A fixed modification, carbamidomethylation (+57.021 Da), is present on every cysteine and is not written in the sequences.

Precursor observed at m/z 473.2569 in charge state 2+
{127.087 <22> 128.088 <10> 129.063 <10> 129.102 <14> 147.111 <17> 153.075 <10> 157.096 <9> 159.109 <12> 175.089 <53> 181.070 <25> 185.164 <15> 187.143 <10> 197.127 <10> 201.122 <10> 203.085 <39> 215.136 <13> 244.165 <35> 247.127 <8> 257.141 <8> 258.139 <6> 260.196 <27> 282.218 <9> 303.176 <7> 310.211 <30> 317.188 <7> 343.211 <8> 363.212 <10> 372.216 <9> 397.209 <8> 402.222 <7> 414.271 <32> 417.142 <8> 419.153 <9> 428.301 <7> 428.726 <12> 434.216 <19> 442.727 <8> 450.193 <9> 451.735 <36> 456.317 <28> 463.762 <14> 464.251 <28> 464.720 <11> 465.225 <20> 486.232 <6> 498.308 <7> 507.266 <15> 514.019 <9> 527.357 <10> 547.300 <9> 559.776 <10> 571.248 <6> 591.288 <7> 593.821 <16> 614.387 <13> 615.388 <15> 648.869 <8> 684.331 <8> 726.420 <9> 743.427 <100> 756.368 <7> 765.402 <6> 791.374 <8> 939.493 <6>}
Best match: AMESIGLPK (confident)
Modified residues: none
Molecular formula: C41H72N10O13S
Calculated monoisotopic mass: 944.5001 Da
Precursor mass error: -0.9 ppm
Explained intensity: 41%
Precursor neutral mass: 944.499 Da
Order taken from the database: A1-M2, G6-L7
Peak annotations:
| m/z | ion |
|---|---|
| 147.111 | y1 |
| 244.165 | y2 |
| 414.271 | y4 |
| 527.357 | y5 |
| 614.387 | y6 |
| 743.427 | y7 |
| 372.216 | y7 2+ |
| 203.085 | b2 |
| 419.153 | b4 |
| 129.102 | y1-H2O |
| 363.212 | y7-H2O 2+ |
| 428.726 | y8-H2O 2+ |
| 571.248 | b6-H2O |
| 684.331 | b7-H2O |
| 175.089 | a2 |
| 464.251 | parent-H2O 2+ |

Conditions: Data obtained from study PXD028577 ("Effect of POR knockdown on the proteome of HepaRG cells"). Sample organism: Homo sapiens. Sample conditions: strain: HepaRG; material: differentiated HepaRG cells; genotype: vector control. Digested with trypsin. Recorded on 6550 iFunnel Q-TOF LC/MS.